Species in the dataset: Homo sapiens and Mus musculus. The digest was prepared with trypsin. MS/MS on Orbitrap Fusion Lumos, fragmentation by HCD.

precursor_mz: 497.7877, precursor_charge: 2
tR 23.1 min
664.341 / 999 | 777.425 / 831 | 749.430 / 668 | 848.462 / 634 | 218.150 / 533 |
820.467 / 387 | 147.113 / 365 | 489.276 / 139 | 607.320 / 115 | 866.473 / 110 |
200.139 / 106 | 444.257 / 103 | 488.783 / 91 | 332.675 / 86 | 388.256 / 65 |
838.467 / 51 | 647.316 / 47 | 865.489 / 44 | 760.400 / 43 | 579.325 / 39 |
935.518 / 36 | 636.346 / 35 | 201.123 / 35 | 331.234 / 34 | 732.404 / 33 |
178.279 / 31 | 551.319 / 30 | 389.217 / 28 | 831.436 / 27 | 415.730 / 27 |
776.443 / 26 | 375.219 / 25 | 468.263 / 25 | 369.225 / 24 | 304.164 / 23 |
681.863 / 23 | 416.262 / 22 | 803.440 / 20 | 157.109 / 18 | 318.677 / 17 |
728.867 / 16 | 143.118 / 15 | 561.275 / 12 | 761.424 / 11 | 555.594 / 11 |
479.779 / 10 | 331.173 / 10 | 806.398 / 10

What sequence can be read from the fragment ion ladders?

At charge 2+, a precursor m/z of 497.7877 gives a neutral mass of 993.561 Da.

From a start of water plus a proton (19.018), the y ions read from the C-terminal end:
y1 147.113: +128.095 = K
y2 218.150: +71.037 = A
y3 331.234: +113.084 = L/I
y4 388.256: +57.022 = G
y5 551.319: +163.063 = Y
y 838.467: +287.148 = a gap consistent with M + R
Last y ion to MH+: 156.10 = R

b series, N-terminal residue first, counted from a proton (1.007):
b 331.173: +330.166 = an unresolved gap
b 444.257: +113.084 = L/I
b 607.320: +163.063 = Y
b 664.341: +57.021 = G
b 777.425: +113.084 = L/I
b 848.462: +71.037 = A
Going from the last b ion to the whole peptide (MH+ minus water): 128.10 = K

Across the two ladders, b 331.173 to the complement of y 838.467: 174.06 = maybe S + S

Result: R<174.06>LYGLAK, incomplete where a mass is shown. Mass does not tell L from I, so L stands for either.

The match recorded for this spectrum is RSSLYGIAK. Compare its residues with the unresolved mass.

The gap of 174.06 is SS, calculated 174.064.
Calculated mass 993.561 Da; observed 993.561 Da.

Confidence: high
What each peak is:
147.113: y1
200.139: y2-H2O
201.123: y2-NH3
218.150: y2
304.164: b5++
331.173: b3
331.234: y3
332.675: b6++
388.256: y4
389.217: b7++
415.730: b8-H2O++
416.262: a4
444.257: b4
488.783: precursor-H2O++
489.276: precursor-NH3++
551.319: y5
579.325: a5
607.320: b5
636.346: a6
647.316: b6-NH3
664.341: b6
749.430: a7
760.400: b7-NH3
777.425: b7
820.467: a8
831.436: b8-NH3
838.467: y8
848.462: b8